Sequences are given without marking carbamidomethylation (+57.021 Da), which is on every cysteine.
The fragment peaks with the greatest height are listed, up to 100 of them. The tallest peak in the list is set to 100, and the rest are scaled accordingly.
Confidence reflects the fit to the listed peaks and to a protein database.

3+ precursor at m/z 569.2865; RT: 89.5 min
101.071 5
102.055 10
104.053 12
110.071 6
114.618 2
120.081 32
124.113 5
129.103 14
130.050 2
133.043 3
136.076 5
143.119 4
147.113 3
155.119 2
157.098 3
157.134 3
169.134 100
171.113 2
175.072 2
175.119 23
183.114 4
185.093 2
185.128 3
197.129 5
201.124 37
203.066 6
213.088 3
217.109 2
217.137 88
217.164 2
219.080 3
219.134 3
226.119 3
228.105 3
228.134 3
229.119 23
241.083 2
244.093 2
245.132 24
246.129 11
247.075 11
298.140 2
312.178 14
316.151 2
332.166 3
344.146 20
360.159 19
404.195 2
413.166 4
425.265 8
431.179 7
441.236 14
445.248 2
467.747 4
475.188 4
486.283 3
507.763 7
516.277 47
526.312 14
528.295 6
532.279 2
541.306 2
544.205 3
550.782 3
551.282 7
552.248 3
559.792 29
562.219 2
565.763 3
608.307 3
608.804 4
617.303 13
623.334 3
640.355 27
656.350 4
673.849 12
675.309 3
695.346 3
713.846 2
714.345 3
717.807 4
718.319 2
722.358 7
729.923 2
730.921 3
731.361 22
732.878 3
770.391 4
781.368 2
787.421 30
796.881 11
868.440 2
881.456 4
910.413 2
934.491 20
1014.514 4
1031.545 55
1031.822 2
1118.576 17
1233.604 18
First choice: LMDLDSPFFNTLHR, probability 99%
PTMs: none
Precursor mass error: +4.9 ppm
Bond coverage: 13 of 13
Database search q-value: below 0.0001
Observed mass: 1704.838 Da
Order taken from the database: none
Fragment annotation: 104.053 -> imm M, 110.071 -> imm H, 120.081 -> imm F, 157.098 -> internal SP-CO, 175.072 -> internal DS-CO, 175.119 -> y1, 185.093 -> internal SP, 201.124 -> internal DL-CO, 203.066 -> internal DS, 217.137 -> a2, 219.080 -> internal MD-CO, 229.119 -> internal DL, 245.132 -> b2, 247.075 -> internal MD, 298.140 -> internal LDS-H2O, 312.178 -> y2, 316.151 -> internal LDS, 332.166 -> a3, 344.146 -> internal DLD, 360.159 -> b3, 425.265 -> y3, 431.179 -> internal DLDS, 467.747 -> y7++, 475.188 -> internal MDLD, 507.763 -> y8-NH3++, 516.277 -> y8++, 526.312 -> y4, 550.782 -> y9-H2O++, 551.282 -> y9-NH3++, 559.792 -> y9++, 617.303 -> y10++, 640.355 -> y5, 673.849 -> y11++, 675.309 -> b6, 722.358 -> y12-H2O++, 731.361 -> y12++, 770.391 -> y6-NH3, 787.421 -> y6, 796.881 -> y13++, 934.491 -> y7, 1014.514 -> y8-NH3, 1031.545 -> y8, 1118.576 -> y9, 1233.604 -> y10

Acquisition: Bead-beating lysis in 5% SDS, S-Trap digestion with trypsin, 1 µg peptides on 75 cm PepMap C18 nanoLC, 140 min gradient, Orbitrap Exploris 480 DDA top-15. Sample details: material: tempeh; extract: SDS lysate, S-Trap tryptic peptides. Digest: trypsin. Recorded with HCD fragmentation (instrument: Orbitrap Exploris 480).